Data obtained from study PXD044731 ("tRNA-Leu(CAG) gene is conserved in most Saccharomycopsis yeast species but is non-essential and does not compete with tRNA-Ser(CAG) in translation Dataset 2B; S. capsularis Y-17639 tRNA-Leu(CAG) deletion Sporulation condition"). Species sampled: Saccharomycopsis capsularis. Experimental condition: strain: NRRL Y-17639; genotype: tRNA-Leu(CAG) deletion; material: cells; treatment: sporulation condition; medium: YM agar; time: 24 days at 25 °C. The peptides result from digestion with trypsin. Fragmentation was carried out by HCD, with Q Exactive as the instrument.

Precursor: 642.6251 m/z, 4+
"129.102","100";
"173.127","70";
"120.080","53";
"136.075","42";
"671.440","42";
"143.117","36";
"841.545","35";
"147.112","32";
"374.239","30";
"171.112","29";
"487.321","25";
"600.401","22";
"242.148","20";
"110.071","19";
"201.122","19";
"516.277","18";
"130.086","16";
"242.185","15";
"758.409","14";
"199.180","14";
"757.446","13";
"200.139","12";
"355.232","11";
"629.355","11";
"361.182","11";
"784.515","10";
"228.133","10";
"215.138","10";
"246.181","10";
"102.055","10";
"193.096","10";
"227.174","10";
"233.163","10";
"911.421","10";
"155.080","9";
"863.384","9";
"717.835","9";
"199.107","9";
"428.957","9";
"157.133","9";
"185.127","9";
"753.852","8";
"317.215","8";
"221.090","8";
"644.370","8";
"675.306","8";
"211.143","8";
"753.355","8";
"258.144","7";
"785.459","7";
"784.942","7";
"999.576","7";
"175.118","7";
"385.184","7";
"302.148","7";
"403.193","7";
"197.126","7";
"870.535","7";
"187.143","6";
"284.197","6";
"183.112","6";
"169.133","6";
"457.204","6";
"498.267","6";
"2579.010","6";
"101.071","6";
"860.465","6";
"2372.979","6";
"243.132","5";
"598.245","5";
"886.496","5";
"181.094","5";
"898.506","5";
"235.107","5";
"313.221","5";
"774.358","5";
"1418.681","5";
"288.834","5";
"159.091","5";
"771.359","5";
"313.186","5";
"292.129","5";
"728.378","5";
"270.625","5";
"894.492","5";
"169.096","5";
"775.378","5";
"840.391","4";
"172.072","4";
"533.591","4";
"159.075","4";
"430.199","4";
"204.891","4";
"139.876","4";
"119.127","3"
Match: IKPGFTLIEPTSGNTGIGLALLGAVK (high)
Modified residues: none | Formula: C118H199N29O34 | Theoretical neutral mass: 2566.4734 Da | Precursor mass error: -0.8 ppm | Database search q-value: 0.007 | Protein: Cystathionine beta-synthase (DASC09_020820, A0AAV5QJG8) | Observed mass: 2566.471 Da
Annotation: 102.055 = Imm-E, 120.080 = Imm-F, 129.102 = y1-H2O, 130.086 = y1-NH3, 147.112 = y1, 228.133 = int(GIG), 242.148 = int(GLA), 242.185 = b2, 246.181 = y2, 302.148 = int(PGF), 317.215 = y3, 355.232 = int(IGLA), 374.239 = y4, 403.193 = int(PGFT), 487.321 = y5, 516.277 = int(PGFTL), 600.401 = y6, 629.355 = int(PGFTLI), 644.370 = b6, 671.440 = y7, 728.378 = b14²⁺, 757.446 = b7, 784.515 = y8, 784.942 = y17²⁺, 841.545 = y9, 870.535 = b8, 999.576 = b9